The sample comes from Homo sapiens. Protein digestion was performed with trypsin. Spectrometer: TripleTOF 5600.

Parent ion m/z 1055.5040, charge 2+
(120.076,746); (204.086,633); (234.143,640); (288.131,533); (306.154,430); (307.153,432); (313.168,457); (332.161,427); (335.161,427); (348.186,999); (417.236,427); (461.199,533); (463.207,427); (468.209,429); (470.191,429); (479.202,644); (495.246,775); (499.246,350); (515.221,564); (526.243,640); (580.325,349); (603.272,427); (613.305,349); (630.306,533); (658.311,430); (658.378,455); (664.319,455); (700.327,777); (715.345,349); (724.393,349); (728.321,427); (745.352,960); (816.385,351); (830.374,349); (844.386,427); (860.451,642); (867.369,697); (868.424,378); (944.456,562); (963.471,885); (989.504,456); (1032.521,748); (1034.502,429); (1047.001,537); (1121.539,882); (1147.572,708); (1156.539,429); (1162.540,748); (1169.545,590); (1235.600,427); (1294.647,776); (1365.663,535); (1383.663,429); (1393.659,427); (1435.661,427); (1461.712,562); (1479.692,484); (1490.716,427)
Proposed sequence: KGEQTSSGTLSAFASYFNSK
Match probability: 0.90
Modified residues: none
Mass error: -3.8 ppm
Share of listed intensity explained: 40%
Organism: Homo sapiens
Fragment assignments:
(120.076,746) "?"; (204.086,633) "?"; (234.143,640) "y(2)"; (288.131,533) "?"; (306.154,430) "?"; (307.153,432) "?"; (313.168,457) "?"; (332.161,427) "?"; (335.161,427) "?"; (348.186,999) "y(3)"; (417.236,427) "?"; (461.199,533) "?"; (463.207,427) "?"; (468.209,429) "?"; (470.191,429) "?"; (479.202,644) "?"; (495.246,775) "b(10)++"; (499.246,350) "?"; (515.221,564) "?"; (526.243,640) "?"; (580.325,349) "?"; (603.272,427) "?"; (613.305,349) "b(6)-H2O"; (630.306,533) "?"; (658.311,430) "y(5)"; (658.378,455) "?"; (664.319,455) "?"; (700.327,777) "b(7)-H2O"; (715.345,349) "?"; (724.393,349) "?"; (728.321,427) "y(6)-NH3"; (745.352,960) "y(6)"; (816.385,351) "y(7)"; (830.374,349) "?"; (844.386,427) "?"; (860.451,642) "?"; (867.369,697) "?"; (868.424,378) "?"; (944.456,562) "?"; (963.471,885) "y(8)"; (989.504,456) "b(10)"; (1032.521,748) "?"; (1034.502,429) "y(9)"; (1047.001,537) "prec-NH3++"; (1121.539,882) "y(10)"; (1147.572,708) "b(12)"; (1156.539,429) "?"; (1162.540,748) "?"; (1169.545,590) "?"; (1235.600,427) "?"; (1294.647,776) "b(13)"; (1365.663,535) "b(14)"; (1383.663,429) "?"; (1393.659,427) "?"; (1435.661,427) "b(15)-NH3"; (1461.712,562) "y(14)-H2O"; (1479.692,484) "y(14)"; (1490.716,427) "?"